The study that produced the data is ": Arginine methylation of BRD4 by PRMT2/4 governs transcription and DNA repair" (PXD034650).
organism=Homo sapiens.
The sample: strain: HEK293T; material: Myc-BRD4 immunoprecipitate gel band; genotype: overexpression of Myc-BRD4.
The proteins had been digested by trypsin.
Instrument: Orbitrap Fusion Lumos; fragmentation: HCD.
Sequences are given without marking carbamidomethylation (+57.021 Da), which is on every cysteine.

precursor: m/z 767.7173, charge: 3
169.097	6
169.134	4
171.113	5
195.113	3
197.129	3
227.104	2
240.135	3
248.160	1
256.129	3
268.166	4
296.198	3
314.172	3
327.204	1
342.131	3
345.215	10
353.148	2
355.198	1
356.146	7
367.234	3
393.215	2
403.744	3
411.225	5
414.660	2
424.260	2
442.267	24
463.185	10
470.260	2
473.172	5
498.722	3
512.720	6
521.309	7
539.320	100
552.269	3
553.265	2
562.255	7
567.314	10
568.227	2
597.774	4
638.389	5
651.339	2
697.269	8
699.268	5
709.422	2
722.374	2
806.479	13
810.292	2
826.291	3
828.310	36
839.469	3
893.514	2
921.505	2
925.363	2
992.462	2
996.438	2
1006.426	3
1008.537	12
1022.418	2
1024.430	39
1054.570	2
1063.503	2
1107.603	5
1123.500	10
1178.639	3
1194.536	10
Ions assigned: [(169.10, "internal PA"), (169.13, "internal PV-CO"), (171.11, "internal VA"), (195.11, "internal PP"), (197.13, "internal PV"), (227.10, "internal EP"), (248.16, "y2"), (268.17, "internal PAV"), (296.20, "internal PVV"), (327.20, "y3-H2O"), (342.13, "internal PDE"), (345.22, "y3"), (356.15, "internal EPE"), (367.23, "internal PVVA"), (393.22, "internal PPPT"), (403.74, "y8 2+"), (424.26, "y4-H2O"), (442.27, "y4"), (473.17, "b4"), (521.31, "y5-H2O"), (539.32, "y5"), (552.27, "internal PEEPV"), (568.23, "internal PDEPE"), (638.39, "y6"), (651.34, "internal PEEPVV"), (697.27, "internal PDEPEE"), (699.27, "b6"), (709.42, "y7"), (806.48, "y8"), (810.29, "b7-H2O"), (828.31, "b7"), (921.51, "y9"), (925.36, "b8"), (996.44, "a9"), (1006.43, "b9-H2O"), (1008.54, "y10"), (1024.43, "b9"), (1107.60, "y11"), (1123.50, "b10"), (1178.64, "y12"), (1194.54, "b11")]
Candidate: MPDEPEEPVVAVSS(fo)PAVPPPTK [weak]; or MPDEPEEPVVAVS(fo)SPAVPPPTK [very weak]; or PMDEPEEPVVAVSS(fo)PAVPPPTK [very weak]
Neutral mass: 2300.130 Da